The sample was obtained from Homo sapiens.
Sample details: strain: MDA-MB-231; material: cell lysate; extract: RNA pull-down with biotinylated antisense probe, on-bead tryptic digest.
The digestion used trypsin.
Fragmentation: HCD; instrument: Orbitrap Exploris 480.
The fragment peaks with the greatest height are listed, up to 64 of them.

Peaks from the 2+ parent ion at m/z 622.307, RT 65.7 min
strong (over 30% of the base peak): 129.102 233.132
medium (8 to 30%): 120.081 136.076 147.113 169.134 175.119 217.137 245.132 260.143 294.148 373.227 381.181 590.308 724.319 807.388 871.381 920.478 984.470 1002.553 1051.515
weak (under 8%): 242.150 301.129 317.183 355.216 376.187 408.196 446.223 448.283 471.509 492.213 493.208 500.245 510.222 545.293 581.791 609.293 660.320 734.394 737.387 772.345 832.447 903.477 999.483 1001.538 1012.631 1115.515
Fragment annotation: 147.113 (y_1 +K), 294.148 (y_2 +M(+15.99)), 381.181 (y_3 +S), 510.222 (y_4 +E), 609.293 (y_5 +V), 724.319 (y_6 +D), 871.381 (y_7 +F), 984.470 (y_8 +I), 1115.515 (y_9 +M), 260.143 (b_2 +KM), 373.227 (b_3 +I), 734.394 (b_6 +FDV), 129.102 (y_1-H2O), 317.183 (y_3-CH4SO), 446.223 (y_4-CH4SO), 492.213 (y_4-H2O), 545.293 (y_5-CH4SO), 660.320 (y_6-CH4SO), 807.388 (y_7-CH4SO), 920.478 (y_8-CH4SO), 1051.515 (y_9-CH4SO), 355.216 (b_3-H2O), 590.308 (p-CH4SO²⁺), 376.187 (int(IFD)), 120.081 (F immonium)
Assignment: KMIFDVESM(+15.99)K, 99%
Formula: C54H90N12O17S2 | Bonds covered: 9 of 9 | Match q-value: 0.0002 | Protein: Poly [ADP-ribose] polymerase 1 (PARP1, P09874) | Residues: 674-683 | Measured neutral mass: 1242.599 Da | Specificity: one end was not made by the enzyme